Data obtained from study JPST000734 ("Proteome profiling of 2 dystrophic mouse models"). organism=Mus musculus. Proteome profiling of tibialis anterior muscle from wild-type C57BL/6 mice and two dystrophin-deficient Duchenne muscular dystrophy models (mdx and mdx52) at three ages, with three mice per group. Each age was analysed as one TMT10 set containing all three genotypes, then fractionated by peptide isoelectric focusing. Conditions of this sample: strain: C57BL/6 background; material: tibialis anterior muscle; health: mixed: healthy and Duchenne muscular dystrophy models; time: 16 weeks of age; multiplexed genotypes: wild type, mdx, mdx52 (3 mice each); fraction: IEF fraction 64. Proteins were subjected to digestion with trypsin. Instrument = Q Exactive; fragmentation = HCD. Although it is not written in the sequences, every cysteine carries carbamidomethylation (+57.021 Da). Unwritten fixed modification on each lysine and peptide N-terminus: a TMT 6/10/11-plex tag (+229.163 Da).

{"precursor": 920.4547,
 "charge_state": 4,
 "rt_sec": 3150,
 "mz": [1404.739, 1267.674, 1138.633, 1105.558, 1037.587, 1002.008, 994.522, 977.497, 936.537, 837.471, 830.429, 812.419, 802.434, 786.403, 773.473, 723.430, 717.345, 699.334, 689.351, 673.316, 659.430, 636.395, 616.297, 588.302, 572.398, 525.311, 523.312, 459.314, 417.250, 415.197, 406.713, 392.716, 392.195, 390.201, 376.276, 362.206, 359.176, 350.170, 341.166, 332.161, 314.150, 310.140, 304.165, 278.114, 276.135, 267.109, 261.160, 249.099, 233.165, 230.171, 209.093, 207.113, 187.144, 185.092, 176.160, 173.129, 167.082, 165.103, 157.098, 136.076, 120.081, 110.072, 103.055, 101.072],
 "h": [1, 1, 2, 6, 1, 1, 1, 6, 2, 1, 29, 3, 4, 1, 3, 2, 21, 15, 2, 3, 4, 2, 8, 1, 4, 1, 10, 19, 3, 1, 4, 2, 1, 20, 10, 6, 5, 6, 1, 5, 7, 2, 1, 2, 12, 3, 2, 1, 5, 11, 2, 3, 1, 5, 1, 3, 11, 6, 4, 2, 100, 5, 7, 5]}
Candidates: {"CPETLFQPSFIGM[+15.9949]ESAGIHETTYNSIM[+15.9949]K": "probable"}
Mods: oxidation on M13 and oxidation on M27; Molecular formula: C156[13C]8H254N36[15N]2O51S3; Theoretical neutral mass: 3677.7821 Da; Matched intensity: 87%; Cleavages seen: 11 of 27; Measured neutral mass: 3677.790 Da
Assigned peaks:
120.08 immonium F
830.43 b5
717.35 b4
390.20 b1
459.31 y2-CH4SO
699.33 b4-H2O
276.14 internal FQ
230.17 whole tag
167.08 internal PS-H2O
523.31 y2
376.28 y1
616.30 b3
314.15 internal PSF-H2O
977.50 b6
1105.56 b7
362.21 a1
185.09 internal PS
332.16 internal PSF
101.07 immonium Q
233.17 internal LF-CO
110.07 immonium H
572.40 y3-CH4SO
802.43 a5
157.10 internal PS-CO
659.43 y4-CH4SO
812.42 b5-H2O
773.47 y5-CH4SO
267.11 internal HE
636.40 y3
689.35 a4
136.08 immonium Y
936.54 y6-CH4SO
1138.63 y8-CH4SO
278.11 internal YN
261.16 internal LF
723.43 y4
588.30 a3
837.47 y5
1037.59 y7-CH4SO
1267.67 y9-CH4SO
249.10 internal HE-H2O
1404.74 y10-CH4SO